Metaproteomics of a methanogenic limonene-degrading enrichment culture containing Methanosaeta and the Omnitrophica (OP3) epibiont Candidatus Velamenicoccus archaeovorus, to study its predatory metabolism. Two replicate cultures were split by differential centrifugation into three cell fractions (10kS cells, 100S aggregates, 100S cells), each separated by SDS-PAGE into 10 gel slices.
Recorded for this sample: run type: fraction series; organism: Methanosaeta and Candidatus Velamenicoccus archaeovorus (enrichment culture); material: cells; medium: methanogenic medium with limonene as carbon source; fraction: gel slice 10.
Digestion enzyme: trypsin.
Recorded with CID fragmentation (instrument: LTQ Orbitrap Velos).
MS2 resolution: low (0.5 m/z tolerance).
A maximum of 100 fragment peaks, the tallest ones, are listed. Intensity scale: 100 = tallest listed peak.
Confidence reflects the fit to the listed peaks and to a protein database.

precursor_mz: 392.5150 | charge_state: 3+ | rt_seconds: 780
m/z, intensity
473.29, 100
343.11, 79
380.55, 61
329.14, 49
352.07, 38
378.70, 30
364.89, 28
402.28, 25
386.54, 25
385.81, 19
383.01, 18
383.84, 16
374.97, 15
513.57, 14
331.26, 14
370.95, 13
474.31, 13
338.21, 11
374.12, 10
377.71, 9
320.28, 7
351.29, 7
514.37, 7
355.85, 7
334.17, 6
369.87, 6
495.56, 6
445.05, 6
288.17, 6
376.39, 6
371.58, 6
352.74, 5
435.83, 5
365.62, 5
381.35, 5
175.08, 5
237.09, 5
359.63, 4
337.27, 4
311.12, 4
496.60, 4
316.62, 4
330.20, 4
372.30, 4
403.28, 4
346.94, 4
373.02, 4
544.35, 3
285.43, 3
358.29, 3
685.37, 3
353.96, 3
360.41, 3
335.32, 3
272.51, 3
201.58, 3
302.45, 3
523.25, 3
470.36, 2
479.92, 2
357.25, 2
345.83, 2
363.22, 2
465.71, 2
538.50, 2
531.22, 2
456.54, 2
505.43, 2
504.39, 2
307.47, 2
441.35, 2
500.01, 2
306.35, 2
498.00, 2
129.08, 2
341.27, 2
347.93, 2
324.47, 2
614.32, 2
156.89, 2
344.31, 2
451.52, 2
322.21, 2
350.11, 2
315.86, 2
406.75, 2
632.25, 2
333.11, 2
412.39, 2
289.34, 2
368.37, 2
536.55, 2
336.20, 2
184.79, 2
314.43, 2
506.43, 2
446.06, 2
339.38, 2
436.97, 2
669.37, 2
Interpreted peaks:
175.08,y1
288.17,y2
402.28,y3
473.29,y4
544.35,y5
531.22,b4
352.07,b6^2
343.11,b6-18^2
378.70,b7-18^2
386.54,precursor-18^3
403.28,y3 13C
474.31,y4 13C
Candidates, best first:
1) M[Oxidation]HDMTAANLR (prob. 75%)
2) MHDM[Oxidation]TAANLR (prob. 20%)
Observed mass: 1174.523 Da